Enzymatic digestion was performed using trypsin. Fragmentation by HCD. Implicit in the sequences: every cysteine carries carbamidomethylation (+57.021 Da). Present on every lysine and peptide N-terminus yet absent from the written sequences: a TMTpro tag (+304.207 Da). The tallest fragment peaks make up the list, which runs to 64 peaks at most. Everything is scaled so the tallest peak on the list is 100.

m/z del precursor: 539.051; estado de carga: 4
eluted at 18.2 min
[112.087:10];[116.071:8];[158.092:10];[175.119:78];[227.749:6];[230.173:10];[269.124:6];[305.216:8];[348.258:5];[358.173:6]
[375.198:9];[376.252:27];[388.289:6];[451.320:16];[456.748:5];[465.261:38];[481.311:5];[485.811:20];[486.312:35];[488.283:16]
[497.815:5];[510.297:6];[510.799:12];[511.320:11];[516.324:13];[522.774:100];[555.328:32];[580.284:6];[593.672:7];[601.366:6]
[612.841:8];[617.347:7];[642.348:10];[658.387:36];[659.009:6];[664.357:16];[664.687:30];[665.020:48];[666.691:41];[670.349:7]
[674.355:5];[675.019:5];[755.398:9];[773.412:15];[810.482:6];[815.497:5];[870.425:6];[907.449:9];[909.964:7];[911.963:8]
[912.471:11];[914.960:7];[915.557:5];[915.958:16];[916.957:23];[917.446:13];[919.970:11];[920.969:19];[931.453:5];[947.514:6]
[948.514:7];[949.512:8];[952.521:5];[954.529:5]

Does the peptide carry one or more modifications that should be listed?
None.

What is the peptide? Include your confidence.
  KQEDDRDGLLAER (0.99)

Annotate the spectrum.
522.774 (y9++); 175.119 (y1+); 465.261 (y8++); 658.387 (y6+); 555.328 (b4++); 488.283 (y4+); 773.412 (y7+); 158.092 (y1-NH3+); 112.087 (immonium R-NH3); 375.198 (y3+); 755.398 (y7-H2O+); 305.216 (whole tag); 612.841 (b5++); 617.347 (b11+++); 593.672 (b10+++); 580.284 (y10++); 601.366 (y5+); 358.173 (y3-NH3+); 456.748 (y8-NH3++); 497.815 (b3++)

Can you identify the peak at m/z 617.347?
That's b11+++ at m/z 617.347, in other words the first 11 residues (KQEDDRDGLLA), charge 3+.

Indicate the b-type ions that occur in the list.
b3, b4, b5, b10 and b11.

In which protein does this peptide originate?
Transmembrane protein 106C (TMEM106C, Q9BVX2), residues 17 to 29.

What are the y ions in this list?
y1, y3, y4, y5, y6, y7, y8, y9 and y10.